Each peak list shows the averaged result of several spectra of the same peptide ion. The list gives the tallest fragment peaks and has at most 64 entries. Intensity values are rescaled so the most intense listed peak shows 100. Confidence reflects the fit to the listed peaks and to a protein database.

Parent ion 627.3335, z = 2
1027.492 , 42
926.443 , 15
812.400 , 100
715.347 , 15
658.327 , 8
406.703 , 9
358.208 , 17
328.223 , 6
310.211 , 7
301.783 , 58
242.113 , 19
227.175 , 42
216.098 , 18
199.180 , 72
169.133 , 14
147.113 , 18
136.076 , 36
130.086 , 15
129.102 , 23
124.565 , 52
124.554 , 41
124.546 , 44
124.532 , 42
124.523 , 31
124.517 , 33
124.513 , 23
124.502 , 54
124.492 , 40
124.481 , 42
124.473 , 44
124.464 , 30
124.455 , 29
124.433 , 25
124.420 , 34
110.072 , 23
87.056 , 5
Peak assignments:
| m/z | ion |
|---|---|
| 658.327 | y6 |
| 715.347 | y7 +G |
| 812.400 | y8 +P |
| 406.703 | y8(2+) |
| 926.443 | y9 +N |
| 1027.492 | y10 +T |
| 227.175 | b2 +LI |
| 328.223 | b3 +T |
| 310.211 | b3-H2O |
| 199.180 | a2 |
| 242.113 | internal-PGS |
| 87.056 | immonium N |
Call: LITNPGSNQGPR
Match probability: 90%
PTMs: none
Chemical formula: C52H88N18O18
Calculated mass: 1252.6524 Da
Intensity explained: 30%
Protein match: Alkyl hydroperoxide reductase subunit F (ahpF, P35340)
Residues: 66-77

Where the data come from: Organism(s): Escherichia coli. For these spectra the fragmentation method was HCD.